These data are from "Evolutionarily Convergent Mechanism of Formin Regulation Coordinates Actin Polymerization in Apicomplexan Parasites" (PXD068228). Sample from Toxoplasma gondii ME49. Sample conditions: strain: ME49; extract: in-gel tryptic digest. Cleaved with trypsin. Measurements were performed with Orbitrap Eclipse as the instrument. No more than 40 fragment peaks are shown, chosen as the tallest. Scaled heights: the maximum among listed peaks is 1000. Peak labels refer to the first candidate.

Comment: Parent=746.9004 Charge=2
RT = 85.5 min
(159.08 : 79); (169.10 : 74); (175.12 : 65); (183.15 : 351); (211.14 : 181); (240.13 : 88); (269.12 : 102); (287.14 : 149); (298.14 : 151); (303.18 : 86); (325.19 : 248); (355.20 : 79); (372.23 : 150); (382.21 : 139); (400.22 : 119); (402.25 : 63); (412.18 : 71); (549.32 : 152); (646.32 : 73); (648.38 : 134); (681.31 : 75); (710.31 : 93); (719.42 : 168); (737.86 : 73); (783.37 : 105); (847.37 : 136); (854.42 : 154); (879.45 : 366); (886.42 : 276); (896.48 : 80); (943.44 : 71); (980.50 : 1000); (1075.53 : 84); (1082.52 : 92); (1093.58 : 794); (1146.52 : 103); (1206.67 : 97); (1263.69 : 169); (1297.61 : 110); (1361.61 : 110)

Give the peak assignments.
y1 +R 175.12, y3 +AG 303.18, y4 +V 402.25, y5 +F 549.32, y6 +V 648.38, y7 +A 719.42, y8 +C[+57.0215] 879.45, y9 +T 980.50, y10 +L 1093.58, y11 +L 1206.67, y12 +G 1263.69, b2 +SA 159.08, b4 +AG 287.14, b5 +L 400.22, b4-H2O 269.12, b5-H2O 382.21, a5 372.23

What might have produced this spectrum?
SAAGLLTC[+57.0215]AVFVAGR - 0.99
Probably mixed in: AAPINPAELSQADIHAMWM[+15.9949]R [z=3] - b3 240.13, y5 710.31, y6 847.37, y9 1146.52, y11 1361.61